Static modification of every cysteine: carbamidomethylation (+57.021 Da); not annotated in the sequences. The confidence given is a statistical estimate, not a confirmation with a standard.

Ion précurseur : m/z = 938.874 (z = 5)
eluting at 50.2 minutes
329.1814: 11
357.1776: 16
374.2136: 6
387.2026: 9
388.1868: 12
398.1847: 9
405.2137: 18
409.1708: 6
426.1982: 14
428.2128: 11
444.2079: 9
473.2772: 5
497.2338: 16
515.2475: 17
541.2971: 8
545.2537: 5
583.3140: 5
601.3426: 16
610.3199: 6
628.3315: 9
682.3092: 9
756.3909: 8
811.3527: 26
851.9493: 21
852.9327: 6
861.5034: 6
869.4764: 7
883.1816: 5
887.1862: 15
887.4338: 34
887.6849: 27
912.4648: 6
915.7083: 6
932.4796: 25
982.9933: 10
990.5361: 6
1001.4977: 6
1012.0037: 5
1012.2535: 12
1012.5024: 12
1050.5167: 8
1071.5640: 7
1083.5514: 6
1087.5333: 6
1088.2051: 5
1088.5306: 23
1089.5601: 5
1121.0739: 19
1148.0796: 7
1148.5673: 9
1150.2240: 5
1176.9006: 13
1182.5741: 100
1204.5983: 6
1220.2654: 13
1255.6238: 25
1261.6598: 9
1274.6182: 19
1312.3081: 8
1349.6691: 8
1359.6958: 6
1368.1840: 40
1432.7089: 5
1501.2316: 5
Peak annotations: 374.2136 = y3+, 601.3426 = y5+, 861.5034 = y7+, 990.5361 = y8+, 851.9493 = y14++, 982.9933 = y16++, 1121.0739 = y18++, 1255.6238 = y21++, 1368.1840 = y23++, 912.4648 = y23+++, 1432.7089 = y24++, 1501.2316 = y25++, 1088.2051 = y27+++, 1150.2240 = y28+++, 1182.5741 = y29+++, 1220.2654 = y30+++, 1274.6182 = y31+++, 1312.3081 = y32+++, 329.1814 = b4+, 444.2079 = b5+, 515.2475 = b6+, 628.3315 = b7+, 756.3909 = b8+, 869.4764 = b9+, 1359.6958 = y23-NH3++, 426.1982 = b5-H2O+, 497.2338 = b6-H2O+, 610.3199 = b7-H2O+, 357.1776 = int(AGLD), 398.1847 = int(PWN), 405.2137 = int(QIY), 428.2128 = int(DAIQ), 545.2537 = int(PWNF), 682.3092 = int(PWNFH), 811.3527 = int(PWNFHE)
Call: SAGLDAIQIYIPWNFHEPKPGDYLFDNERDVVEFINLAQR - 99%
Monoisotopic mass: 4689.3292 Da | Bonds covered: 21 of 39 | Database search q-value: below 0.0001 | Protein: Beta-galactosidase (EmuJ_000741700, A0A068Y5S4) | Protein's organism: Echinococcus multilocularis | Precursor neutral mass: 4689.334 Da | Order not fixed by the main ion series: S1-L4, N14-F15, P18-K19, P20-D22, Y23-L24, F25-D26, N27-V32, F34-I35, N36-L37, A38-R40

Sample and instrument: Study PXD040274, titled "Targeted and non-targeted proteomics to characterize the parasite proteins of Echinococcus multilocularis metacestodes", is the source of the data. The sample comes from Echinococcus multilocularis. Recorded for this sample: material: metacestode vesicle tissue; method: nanoLC C18, Q Exactive, data-dependent label-free. Proteolysis: trypsin. Fragmentation: HCD.